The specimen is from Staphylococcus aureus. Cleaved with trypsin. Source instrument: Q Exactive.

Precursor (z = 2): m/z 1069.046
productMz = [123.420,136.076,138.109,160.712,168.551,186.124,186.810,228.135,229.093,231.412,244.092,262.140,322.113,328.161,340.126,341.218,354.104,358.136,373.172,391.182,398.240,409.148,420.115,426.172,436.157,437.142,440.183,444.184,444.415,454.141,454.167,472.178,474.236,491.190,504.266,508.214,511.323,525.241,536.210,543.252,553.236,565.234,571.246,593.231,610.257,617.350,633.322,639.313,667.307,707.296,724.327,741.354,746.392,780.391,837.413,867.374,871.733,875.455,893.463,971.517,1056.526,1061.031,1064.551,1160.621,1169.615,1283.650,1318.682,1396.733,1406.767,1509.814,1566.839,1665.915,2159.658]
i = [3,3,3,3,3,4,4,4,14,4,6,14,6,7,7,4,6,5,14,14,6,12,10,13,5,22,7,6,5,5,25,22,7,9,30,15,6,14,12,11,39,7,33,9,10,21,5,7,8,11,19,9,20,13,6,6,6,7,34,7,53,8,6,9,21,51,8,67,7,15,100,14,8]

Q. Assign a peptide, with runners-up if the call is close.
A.
  ENNNVGIINIYFEILEDK (99%)

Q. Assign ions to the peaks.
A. 136.076 [immonium Y] | 228.135 [int IN] | 229.093 [int NN] | 244.092 [b2] | 262.140 [y2] | 328.161 [int NNV] | 340.126 [b3-H2O] | 341.218 [int IIN] | 358.136 [b3] | 373.172 [y3-H2O] | 391.182 [y3] | 398.240 [int GIIN] | 440.183 [int YFE] | 444.184 [a4] | 454.167 [b4-H2O] | 472.178 [b4] | 504.266 [y4] | 543.252 [a5] | 553.236 [b5-H2O] | 571.246 [b5] | 610.257 [b6-H2O] | 617.350 [y5] | 633.322 [y10-H2O^2] | 724.327 [b7-NH3] | 741.354 [b7] | 746.392 [y6] | 837.413 [b8-NH3] | 875.455 [y7-H2O] | 893.463 [y7] | 1056.526 [y8] | 1169.615 [y9] | 1283.650 [y10] | 1396.733 [y11] | 1509.814 [y12] | 1566.839 [y13] | 1665.915 [y14]

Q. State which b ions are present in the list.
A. b2, b3, b4, b5 and b7.

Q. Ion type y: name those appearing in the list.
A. y2, y3, y4, y5, y6, y7, y8, y9, y10, y11, y12, y13 and y14.

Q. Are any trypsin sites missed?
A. Count: 0.

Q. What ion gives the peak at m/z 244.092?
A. The peak at m/z 244.092 is the ion b2, which here means the first 2 residues (EN), charge 1+.